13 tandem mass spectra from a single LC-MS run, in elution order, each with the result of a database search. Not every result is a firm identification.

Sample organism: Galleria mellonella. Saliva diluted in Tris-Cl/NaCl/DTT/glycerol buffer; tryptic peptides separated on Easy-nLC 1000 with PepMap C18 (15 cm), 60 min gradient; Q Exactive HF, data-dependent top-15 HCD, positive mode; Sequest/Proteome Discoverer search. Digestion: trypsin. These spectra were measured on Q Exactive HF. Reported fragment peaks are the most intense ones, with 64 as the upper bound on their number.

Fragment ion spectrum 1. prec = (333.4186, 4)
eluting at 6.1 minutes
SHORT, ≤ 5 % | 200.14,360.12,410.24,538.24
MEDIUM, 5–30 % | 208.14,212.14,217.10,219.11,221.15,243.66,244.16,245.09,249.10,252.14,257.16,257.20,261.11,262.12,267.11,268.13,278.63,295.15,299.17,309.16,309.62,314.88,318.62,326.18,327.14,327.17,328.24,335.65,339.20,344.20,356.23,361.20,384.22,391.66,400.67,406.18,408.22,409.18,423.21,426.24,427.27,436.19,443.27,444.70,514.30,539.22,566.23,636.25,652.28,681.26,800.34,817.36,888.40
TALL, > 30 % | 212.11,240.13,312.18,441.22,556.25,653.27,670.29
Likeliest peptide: (+57.02)-SAKVAFNDEHR (confidence 0.40); or SAK(+57.02)VAFNDEHR (confidence 0.30); or none of these (confidence 0.30)
The fragments leave the site open.
Matched peaks for the first candidate: 200.14 [internal AK], 212.11 [y3-H2O^2], 219.11 [internal AF], 249.10 [internal EH-H2O], 262.12 [internal FN], 267.11 [internal EH], 278.63 [y4^2], 295.15 [y2-NH3], 312.18 [y2], 326.18 [b3-H2O], 327.14 [y5-NH3^2], 327.17 [b3-NH3], 335.65 [y5^2], 344.20 [b3], 400.67 [y6-NH3^2], 409.18 [y6^2], 423.21 [y3-H2O], 426.24 [b4-NH3], 436.19 [y7-NH3^2], 441.22 [y3], 443.27 [b4], 444.70 [y7^2], 514.30 [b5], 538.24 [y4-H2O], 539.22 [y4-NH3], 556.25 [y4], 652.28 [y5-H2O], 653.27 [y5-NH3], 670.29 [y5], 800.34 [y6-NH3], 817.36 [y6], 888.40 [y7]

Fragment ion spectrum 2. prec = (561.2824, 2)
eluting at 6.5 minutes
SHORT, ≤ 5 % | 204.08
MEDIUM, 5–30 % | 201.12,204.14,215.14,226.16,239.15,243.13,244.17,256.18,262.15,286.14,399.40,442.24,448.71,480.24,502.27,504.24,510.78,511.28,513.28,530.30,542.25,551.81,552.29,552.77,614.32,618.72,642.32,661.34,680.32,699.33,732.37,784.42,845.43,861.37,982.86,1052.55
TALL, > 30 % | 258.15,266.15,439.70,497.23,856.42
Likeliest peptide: VRADAEVDPK + a sodium ion in place of a proton (+21.982 Da) (site open) (confidence 0.90)
Organism: Galleria mellonella
Matched peaks: 226.16 [y2-H2O], 239.15 [b2-NH3], 244.17 [y2], 256.18 [b2], 439.70 [b8^2], 442.24 [b4], 480.24 [y4], 513.28 [b5], 552.77 [parent-NH3^2], 614.32 [a6], 642.32 [b6], 680.32 [y6], 861.37 [b8-NH3]

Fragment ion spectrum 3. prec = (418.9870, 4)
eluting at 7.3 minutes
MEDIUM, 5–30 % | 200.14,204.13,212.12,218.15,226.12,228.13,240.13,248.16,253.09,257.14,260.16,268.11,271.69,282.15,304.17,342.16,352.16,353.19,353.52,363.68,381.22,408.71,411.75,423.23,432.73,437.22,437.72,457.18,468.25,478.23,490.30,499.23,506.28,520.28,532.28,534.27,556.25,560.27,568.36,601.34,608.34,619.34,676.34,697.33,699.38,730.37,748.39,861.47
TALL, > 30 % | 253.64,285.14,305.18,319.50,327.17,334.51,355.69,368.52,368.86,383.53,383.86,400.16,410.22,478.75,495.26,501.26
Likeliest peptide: (+57.02)-LAKTVGANLEETNKK (confidence 0.25); or LAK(+57.02)TVGANLEETNKK (confidence 0.15); or none of these (confidence 0.60)
The fragments leave the site open.
Matched peaks for the first candidate: 490.30 [y4], 601.34 [y5-H2O], 619.34 [y5], 730.37 [y6-H2O], 748.39 [y6], 861.47 [y7]

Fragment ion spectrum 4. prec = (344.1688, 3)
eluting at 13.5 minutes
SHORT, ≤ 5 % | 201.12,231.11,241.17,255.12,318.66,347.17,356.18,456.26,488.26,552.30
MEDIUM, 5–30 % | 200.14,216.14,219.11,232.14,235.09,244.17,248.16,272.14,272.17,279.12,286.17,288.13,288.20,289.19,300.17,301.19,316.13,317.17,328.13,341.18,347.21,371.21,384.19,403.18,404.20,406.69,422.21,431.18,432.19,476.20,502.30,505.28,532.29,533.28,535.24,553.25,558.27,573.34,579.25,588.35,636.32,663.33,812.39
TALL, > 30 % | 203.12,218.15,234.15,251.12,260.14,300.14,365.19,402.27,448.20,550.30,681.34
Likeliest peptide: AFMMK(+57.02)MSK (confidence 0.70); or AFMMKM(+57.02)SK (confidence 0.05); or none of these (confidence 0.25)
The fragments leave the site open.
Matched peaks for the first candidate: 216.14 [y2-H2O], 219.11 [b2], 234.15 [y2], 341.18 [y5^2], 347.17 [y3-H2O], 365.19 [y3], 404.20 [internal K(+57.02)MS], 406.69 [y6^2], 448.20 [internal MMK(+57.02)], 532.29 [y4-H2O], 535.24 [internal MK(+57.02)MS], 550.30 [y4], 579.25 [internal MMK(+57.02)M], 663.33 [y5-H2O], 681.34 [y5], 812.39 [y6]

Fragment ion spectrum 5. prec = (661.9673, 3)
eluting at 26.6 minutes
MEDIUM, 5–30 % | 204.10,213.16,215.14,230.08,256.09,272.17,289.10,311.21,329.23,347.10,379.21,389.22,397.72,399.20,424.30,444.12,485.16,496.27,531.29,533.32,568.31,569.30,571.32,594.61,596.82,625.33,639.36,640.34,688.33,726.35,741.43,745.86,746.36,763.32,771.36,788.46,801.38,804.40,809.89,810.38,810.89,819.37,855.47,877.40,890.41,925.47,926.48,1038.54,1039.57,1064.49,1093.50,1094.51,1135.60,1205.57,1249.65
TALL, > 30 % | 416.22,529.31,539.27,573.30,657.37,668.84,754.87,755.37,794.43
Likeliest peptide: DAC(+57.02)QGDSGGPLMHQLPSGR picked at isotope +1 (confidence 0.99)
Modified residues: carbamidomethylation on C3; Theoretical neutral mass: 1981.8734 Da; Cleavages seen: 13 of 18; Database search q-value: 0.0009; Organism: Galleria mellonella; Order taken from the database: D1-C3, P16-R19
Matched peaks: 289.10 [internal C(+57.02)Q], 347.10 [b3], 379.21 [internal HQL], 397.72 [y7^2], 399.20 [y4-NH3], 416.22 [y4], 529.31 [y5], 568.31 [y10^2], 596.82 [y11^2], 625.33 [y12^2], 639.36 [y6-H2O], 640.34 [y6-NH3], 657.37 [y6], 668.84 [y13^2], 726.35 [y14^2], 745.86 [y15-H2O^2], 746.36 [y15-NH3^2], 754.87 [y15^2], 755.37 [y15^2 isotope], 794.43 [y7], 809.89 [y16-H2O^2], 810.38 [y16-NH3^2], 890.41 [y17-NH3^2], 925.47 [y8], 1038.54 [y9], 1135.60 [y10], 1249.65 [y12]

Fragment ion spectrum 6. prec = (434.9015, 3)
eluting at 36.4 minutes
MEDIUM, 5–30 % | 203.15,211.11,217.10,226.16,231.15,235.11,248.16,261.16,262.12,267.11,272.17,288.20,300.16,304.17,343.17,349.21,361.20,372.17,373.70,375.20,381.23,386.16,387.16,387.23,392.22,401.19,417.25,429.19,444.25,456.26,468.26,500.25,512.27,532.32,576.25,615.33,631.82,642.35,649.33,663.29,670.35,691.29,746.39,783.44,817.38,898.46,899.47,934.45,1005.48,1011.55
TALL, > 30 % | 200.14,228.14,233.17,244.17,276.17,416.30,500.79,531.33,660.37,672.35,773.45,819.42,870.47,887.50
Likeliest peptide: ALIADFGFSHPK (confidence 0.99)
Modified residues: none; Theoretical neutral mass: 1301.6768 Da; Cleavages seen: 8 of 11; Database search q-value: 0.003; Order taken from the database: A1-I3, P11-K12
Matched peaks: 226.16 [y2-H2O], 244.17 [y2], 381.23 [y3], 468.26 [y4], 615.33 [y5], 670.35 [b7-H2O], 672.35 [y6], 819.42 [y7], 934.45 [y8], 1005.48 [y9]

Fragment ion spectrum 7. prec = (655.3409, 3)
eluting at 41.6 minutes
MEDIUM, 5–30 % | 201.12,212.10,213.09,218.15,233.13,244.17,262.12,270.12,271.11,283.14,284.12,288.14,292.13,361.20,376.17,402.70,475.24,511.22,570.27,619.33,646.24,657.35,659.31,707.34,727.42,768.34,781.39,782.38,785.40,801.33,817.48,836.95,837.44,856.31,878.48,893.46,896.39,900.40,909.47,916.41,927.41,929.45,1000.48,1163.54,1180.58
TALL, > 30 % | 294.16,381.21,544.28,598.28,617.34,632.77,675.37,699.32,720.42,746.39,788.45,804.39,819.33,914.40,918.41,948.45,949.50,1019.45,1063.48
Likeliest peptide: LKGSTSTLLN(+0.98)GSPYYSFK (confidence 0.90)
Modified residues: deamidation on N10; Theoretical neutral mass: 1962.9939 Da; Cleavages seen: 8 of 17; Organism: Galleria mellonella; Order taken from the database: L1-T7, G11-S12, S16-K18
Matched peaks: 381.21 [y3], 402.70 [y6^2], 511.22 [internal SPYY], 544.28 [y4], 657.35 [b7-H2O], 675.37 [b7], 707.34 [y5], 781.39 [y14-NH3^2], 788.45 [b8], 804.39 [y6], 948.45 [y8], 1063.48 [y9]

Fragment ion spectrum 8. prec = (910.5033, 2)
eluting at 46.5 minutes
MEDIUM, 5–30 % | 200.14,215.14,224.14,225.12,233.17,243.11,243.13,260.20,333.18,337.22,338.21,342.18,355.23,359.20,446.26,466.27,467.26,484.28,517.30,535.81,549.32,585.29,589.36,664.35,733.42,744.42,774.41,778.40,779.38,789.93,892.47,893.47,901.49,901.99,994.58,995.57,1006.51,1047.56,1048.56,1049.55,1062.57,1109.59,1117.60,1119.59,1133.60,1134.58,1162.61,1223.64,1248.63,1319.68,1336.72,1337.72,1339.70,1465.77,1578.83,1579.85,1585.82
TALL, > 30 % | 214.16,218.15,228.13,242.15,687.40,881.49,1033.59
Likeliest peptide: QIIELNDIH(+57.02)GLAIDAK (confidence 0.75); or none of these (confidence 0.25)
Matched peaks: 200.14 [y2-H2O], 214.16 [a2], 215.14 [internal IE-CO], 218.15 [y2], 224.14 [b2-H2O], 225.12 [b2-NH3], 228.13 [internal LN], 242.15 [b2], 243.13 [internal IE], 333.18 [y3], 337.22 [b3-H2O], 338.21 [b3-NH3], 355.23 [b3], 446.26 [y4], 466.27 [b4-H2O], 467.26 [b4-NH3], 484.28 [b4], 517.30 [y5], 687.40 [y7], 744.42 [b13^2], 789.93 [y14^2], 881.49 [y8], 901.49 [parent-H2O^2], 901.99 [parent-NH3^2], 994.58 [y9], 1109.59 [y10], 1133.60 [b9], 1223.64 [y11], 1319.68 [y12-NH3], 1336.72 [y12], 1337.72 [y12 isotope], 1465.77 [y13], 1585.82 [b14-NH3]

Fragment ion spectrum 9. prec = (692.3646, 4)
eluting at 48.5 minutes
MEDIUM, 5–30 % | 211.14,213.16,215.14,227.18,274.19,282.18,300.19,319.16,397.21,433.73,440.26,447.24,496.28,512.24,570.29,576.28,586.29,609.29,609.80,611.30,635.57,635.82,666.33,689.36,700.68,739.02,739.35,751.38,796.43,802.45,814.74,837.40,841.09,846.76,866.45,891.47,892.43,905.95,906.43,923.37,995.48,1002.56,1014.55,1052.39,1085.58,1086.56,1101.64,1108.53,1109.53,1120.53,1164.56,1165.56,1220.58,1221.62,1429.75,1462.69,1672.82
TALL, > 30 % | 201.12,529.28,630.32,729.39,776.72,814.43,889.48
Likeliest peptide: ILPLLDNYERDTLVNEHVTPQER picked at isotope +2 (confidence 0.80); or ILPLLDN(+0.98)YERDTLVNEHVTPQER picked at isotope +1 (confidence 0.05)
The 1 Da shift has two readings: isotope or deamidation.
Organism: Galleria mellonella
Matched peaks for the first candidate: 227.18 [b2], 433.73 [y7^2], 512.24 [y4-NH3], 529.28 [y4], 630.32 [y5], 700.68 [y17^3], 729.39 [y6], 739.02 [y18^3], 739.35 [y18^3 isotope], 776.72 [y19^3], 846.76 [y21^3], 866.45 [y7], 995.48 [y8], 1109.53 [y9], 1164.56 [y19^2]

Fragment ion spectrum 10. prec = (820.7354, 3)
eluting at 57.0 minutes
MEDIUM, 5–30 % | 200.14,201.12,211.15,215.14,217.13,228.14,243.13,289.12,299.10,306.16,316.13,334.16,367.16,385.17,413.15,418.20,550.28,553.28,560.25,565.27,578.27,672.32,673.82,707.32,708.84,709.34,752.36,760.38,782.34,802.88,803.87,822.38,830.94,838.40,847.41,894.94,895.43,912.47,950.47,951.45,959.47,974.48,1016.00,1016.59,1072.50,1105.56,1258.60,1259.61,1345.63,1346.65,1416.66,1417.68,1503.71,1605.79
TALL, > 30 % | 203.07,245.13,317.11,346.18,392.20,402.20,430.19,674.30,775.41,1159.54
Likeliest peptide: SDNIIEIATSASVSC(+57.02)HPIFGADR (confidence 0.99)
Modified residues: carbamidomethylation on C15; Theoretical neutral mass: 2459.1751 Da; Cleavages seen: 17 of 22; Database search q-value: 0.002; Order taken from the database: S1-D2, P17-I18, G20-R23
Matched peaks: 200.14 [internal NI-CO], 203.07 [b2], 211.15 [internal PI], 215.14 [internal IE-CO], 228.14 [internal NI], 243.13 [internal IE], 289.12 [a3], 299.10 [b3-H2O], 317.11 [b3], 402.20 [a4], 418.20 [y4], 430.19 [b4], 565.27 [y5], 672.32 [b6], 708.84 [y13^2], 709.34 [y13^2 isotope], 752.36 [y14^2], 775.41 [y7], 802.88 [y15^2], 838.40 [y16^2], 894.94 [y17^2], 895.43 [y8-NH3], 912.47 [y8], 950.47 [y18-H2O^2], 959.47 [y18^2], 1016.00 [y19^2], 1072.50 [y9], 1159.54 [y10], 1258.60 [y11], 1345.63 [y12], 1416.66 [y13], 1503.71 [y14]

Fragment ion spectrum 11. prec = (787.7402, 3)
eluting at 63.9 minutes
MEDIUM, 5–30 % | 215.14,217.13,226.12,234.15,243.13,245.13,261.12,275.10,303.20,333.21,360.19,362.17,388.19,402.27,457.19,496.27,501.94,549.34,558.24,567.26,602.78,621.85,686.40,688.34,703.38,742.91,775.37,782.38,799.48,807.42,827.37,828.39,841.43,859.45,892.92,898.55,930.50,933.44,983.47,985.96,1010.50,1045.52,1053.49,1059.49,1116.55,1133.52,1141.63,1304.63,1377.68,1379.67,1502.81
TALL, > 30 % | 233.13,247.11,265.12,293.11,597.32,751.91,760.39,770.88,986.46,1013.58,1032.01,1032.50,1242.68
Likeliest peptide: ALLPTEETKNFADAVYTYVSK picked at isotope +1 (confidence 0.95); or ALLPTEETKN(+0.98)FADAVYTYVSK (confidence 0.05)
The 1 Da shift has two readings: isotope or deamidation.
Modified residues: none; Theoretical neutral mass: 2359.1947 Da; Cleavages seen: 12 of 20; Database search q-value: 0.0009; Order taken from the database: A1-L3, T5-K9, N10-F11, S20-K21
Matched peaks for the first candidate: 234.15 [y2], 333.21 [y3], 457.19 [internal PTEE], 496.27 [y4], 558.24 [internal PTEET], 597.32 [y5], 688.34 [y18^3], 760.39 [y6], 859.45 [y7], 930.50 [y8], 983.47 [y17^2], 1032.01 [y18^2], 1045.52 [y9], 1116.55 [y10], 1377.68 [y12]

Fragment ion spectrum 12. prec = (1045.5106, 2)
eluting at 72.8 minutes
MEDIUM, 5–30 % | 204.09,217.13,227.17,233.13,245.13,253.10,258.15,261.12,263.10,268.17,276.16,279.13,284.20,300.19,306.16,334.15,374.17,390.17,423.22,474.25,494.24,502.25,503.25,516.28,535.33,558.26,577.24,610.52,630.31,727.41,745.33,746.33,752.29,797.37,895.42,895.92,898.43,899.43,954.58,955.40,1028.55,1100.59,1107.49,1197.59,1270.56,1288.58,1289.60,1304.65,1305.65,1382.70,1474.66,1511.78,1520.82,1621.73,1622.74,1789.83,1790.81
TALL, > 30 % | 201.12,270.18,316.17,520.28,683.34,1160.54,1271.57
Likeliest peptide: TVVPAFWQDFTNYPFEK picked at isotope +1 (confidence 0.99)
Modified residues: none; Theoretical neutral mass: 2087.9993 Da; Cleavages seen: 11 of 16; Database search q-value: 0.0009; Organism: Galleria mellonella; Order taken from the database: T1-V2, P4-A5, D9-F10, T11-N12, E16-K17
Matched peaks: 201.12 [b2], 217.13 [internal PF-CO], 233.13 [internal YP-CO], 245.13 [internal PF], 258.15 [y2-H2O], 261.12 [internal YP], 263.10 [internal DF], 268.17 [internal VPA], 276.16 [y2], 300.19 [b3], 316.17 [internal PAF], 374.17 [internal PFE], 423.22 [y3], 502.25 [internal PAFW], 503.25 [y4-NH3], 520.28 [y4], 577.24 [internal FWQD], 630.31 [internal PAFWQ], 683.34 [y5], 745.33 [internal PAFWQD], 746.33 [internal PAFWQD isotope], 895.42 [y14^2], 895.92 [y14^2 isotope], 898.43 [y7], 1160.54 [y9], 1270.56 [y10-H2O], 1271.57 [y10-NH3], 1288.58 [y10], 1474.66 [y11], 1621.73 [y12], 1622.74 [y12 isotope], 1789.83 [y14]

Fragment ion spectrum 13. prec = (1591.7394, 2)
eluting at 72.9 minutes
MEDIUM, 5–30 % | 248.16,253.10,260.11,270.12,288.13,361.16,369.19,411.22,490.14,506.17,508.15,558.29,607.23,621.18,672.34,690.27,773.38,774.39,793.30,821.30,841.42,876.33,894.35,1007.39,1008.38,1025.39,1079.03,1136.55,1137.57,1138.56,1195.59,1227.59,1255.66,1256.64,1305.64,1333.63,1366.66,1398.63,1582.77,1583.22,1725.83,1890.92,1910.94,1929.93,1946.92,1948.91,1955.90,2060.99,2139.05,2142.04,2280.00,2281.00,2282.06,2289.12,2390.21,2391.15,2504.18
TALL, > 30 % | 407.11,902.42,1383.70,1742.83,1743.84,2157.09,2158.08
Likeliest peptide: WTVC(+57.02)MDTMPLGFPFDRPIDETNFYTK picked at isotope +1 (confidence 0.99)
Modified residues: carbamidomethylation on C4; Theoretical neutral mass: 3180.4395 Da; Cleavages seen: 15 of 25; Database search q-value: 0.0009; Order taken from the database: W1-T2, V3-M5, P9-L10, G11-F12, P13-D15, P17-D19, T25-K26
Matched peaks: 248.16 [y2], 260.11 [internal VC(+57.02)], 270.12 [b2-H2O], 288.13 [b2], 361.16 [internal TVC(+57.02)], 369.19 [b3-H2O], 407.11 [internal C(+57.02)MD], 411.22 [y3], 506.17 [internal VC(+57.02)MD], 508.15 [internal C(+57.02)MDT], 558.29 [y4], 672.34 [y5], 773.38 [y6], 774.39 [y6 isotope], 793.30 [b6], 876.33 [b7-H2O], 894.35 [b7], 902.42 [y7], 1007.39 [b8-H2O], 1025.39 [b8], 1079.03 [y18^2], 1227.59 [y10], 1366.66 [y11-NH3], 1383.70 [y11], 1725.83 [y14-NH3], 1742.83 [y14], 1743.84 [y14 isotope], 1946.92 [y16], 2139.05 [y18-H2O], 2504.18 [y21]